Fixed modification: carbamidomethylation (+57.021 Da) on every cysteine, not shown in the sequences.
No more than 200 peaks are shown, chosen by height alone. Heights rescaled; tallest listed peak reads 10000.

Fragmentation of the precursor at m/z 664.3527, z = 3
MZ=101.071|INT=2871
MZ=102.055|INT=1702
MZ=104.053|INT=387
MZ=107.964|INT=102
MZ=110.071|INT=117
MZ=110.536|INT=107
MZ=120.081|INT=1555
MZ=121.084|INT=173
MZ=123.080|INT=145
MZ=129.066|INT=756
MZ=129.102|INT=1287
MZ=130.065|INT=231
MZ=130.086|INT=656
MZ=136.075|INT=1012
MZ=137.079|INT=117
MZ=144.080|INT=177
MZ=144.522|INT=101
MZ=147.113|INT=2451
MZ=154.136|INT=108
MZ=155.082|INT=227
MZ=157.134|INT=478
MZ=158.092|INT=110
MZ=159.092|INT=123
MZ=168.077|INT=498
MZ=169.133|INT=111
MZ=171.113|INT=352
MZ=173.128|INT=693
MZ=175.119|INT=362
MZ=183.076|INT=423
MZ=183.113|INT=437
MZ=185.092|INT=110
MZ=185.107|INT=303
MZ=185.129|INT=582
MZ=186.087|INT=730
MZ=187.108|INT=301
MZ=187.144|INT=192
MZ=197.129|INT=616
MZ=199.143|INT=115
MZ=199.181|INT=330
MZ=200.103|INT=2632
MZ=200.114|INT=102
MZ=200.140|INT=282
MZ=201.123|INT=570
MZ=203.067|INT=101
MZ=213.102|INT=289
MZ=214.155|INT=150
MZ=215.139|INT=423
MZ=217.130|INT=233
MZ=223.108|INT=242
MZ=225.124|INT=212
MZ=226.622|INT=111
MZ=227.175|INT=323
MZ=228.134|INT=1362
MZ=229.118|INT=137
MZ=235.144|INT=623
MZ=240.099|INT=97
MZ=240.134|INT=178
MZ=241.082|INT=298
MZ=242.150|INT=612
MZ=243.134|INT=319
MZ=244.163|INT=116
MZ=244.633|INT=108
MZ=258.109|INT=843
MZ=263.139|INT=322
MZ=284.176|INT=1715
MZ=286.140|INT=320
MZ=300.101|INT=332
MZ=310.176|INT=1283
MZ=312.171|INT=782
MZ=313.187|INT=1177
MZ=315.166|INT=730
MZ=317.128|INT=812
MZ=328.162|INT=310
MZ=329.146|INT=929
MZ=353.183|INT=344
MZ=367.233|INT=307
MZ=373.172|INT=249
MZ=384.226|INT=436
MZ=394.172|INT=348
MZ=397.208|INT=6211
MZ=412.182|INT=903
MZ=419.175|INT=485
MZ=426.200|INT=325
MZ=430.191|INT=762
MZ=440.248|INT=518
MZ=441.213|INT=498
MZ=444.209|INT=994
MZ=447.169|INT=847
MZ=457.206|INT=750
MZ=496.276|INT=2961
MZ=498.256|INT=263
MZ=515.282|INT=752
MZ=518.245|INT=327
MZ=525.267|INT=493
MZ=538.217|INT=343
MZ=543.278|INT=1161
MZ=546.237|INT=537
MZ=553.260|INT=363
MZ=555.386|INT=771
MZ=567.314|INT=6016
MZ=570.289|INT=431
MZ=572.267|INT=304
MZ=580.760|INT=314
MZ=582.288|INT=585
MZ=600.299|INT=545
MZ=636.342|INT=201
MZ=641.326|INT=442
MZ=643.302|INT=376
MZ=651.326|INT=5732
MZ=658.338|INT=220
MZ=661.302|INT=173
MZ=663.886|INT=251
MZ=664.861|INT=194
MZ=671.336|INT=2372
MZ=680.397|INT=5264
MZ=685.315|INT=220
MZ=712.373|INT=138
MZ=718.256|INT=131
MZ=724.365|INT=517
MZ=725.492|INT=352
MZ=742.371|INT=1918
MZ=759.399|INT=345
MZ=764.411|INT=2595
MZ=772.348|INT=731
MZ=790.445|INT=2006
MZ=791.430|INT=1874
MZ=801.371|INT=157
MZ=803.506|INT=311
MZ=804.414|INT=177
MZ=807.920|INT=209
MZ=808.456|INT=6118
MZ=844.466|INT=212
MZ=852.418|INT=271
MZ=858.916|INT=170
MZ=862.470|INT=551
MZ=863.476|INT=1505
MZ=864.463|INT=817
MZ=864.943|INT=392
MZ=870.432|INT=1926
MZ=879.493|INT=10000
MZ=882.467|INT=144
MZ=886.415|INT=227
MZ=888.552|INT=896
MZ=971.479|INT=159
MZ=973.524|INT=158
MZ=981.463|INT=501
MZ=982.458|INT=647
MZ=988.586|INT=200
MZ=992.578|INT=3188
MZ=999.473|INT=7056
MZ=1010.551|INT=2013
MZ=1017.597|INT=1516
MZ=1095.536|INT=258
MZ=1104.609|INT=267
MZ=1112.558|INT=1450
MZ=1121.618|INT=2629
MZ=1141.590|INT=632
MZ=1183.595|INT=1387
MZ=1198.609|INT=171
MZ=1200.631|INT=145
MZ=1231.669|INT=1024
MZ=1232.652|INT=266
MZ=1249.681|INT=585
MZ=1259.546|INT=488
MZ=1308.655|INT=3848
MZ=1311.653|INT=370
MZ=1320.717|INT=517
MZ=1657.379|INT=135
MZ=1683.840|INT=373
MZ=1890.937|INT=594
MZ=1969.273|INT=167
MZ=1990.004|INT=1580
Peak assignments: 879.493 y8, 999.473 b11, 397.208 y3, 808.456 y7, 567.314 y5, 680.397 y6, 992.578 y9, 496.276 y4, 101.071 a2, 200.103 int(AQ), 1121.618 y10, 147.113 y1, 671.336 b8, 790.445 y7-18, 870.432 b10, 742.371 b9, 791.430 y7-17, 102.055 Imm-E, 1112.558 b12, 1183.595 b13, 228.134 b3, 129.102 y1-18, 310.176 y2, 313.187 int(LAQ), 543.278 b6, 1231.669 y11-18, 136.075 Imm-Y, 329.146 int(AQE), 412.182 b5-18, 258.109 int(QE), 430.191 b5, 129.066 b2, 515.282 a6, 315.166 b4, 130.086 y1-17, 242.150 int(QL), 582.288 b7-18, 1249.681 y11, 185.129 int(LA), 201.123 int(DL-28), 862.470 y8-17, 600.299 b7, 440.248 y8(2+), 1320.717 y12, 724.365 b9-18, 981.463 b11-18, 525.267 b6-18, 157.134 int(LA-28), 384.226 int(AQLA), 215.139 int(EL-28), 1311.653 b14, 171.113 int(LG), 286.140 int(DLG), 243.134 int(EL), 328.162 int(GAAQ), 187.108 int(VS), 200.140 a3, 852.418 b10-18, 1232.652 y11-17, 1095.536 b12-17, 373.172 int(SDLG), 225.124 int(EL-18), 971.479 a11, 214.155 int(QL-28), 882.467 y17(2+), 229.118 int(DL), 137.079 Imm-Y iso1, 203.067 int(SD), 240.099 int(QE-18)
Suggested sequence: AGVSDLGAAQELAQLAVSYK
Probability: 0.99
Alternative assignments: none
Calculated mass: 1990.0371 Da
Mass error: -0.4 ppm
Intensity explained: 65%
Observed mass: 1990.036 Da
Residues whose order the peaks leave open: A1-G2

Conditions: Sample source (organism): Nicotiana benthamiana. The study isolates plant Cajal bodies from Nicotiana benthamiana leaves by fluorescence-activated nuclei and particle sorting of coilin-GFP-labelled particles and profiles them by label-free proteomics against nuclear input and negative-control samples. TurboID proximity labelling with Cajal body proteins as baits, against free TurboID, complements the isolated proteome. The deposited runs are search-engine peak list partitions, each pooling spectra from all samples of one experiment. Sample details: material: leaf nuclear fractions and isolated Cajal bodies; extract: fluorescence-activated sorted nuclei and particles, crosslink reversed; method: label-free, Orbitrap Exploris 480, top20 HCD; pooled peak list. Enzyme used for proteolysis: trypsin. Charge deconvolution was applied to those fragments whose charge was readable.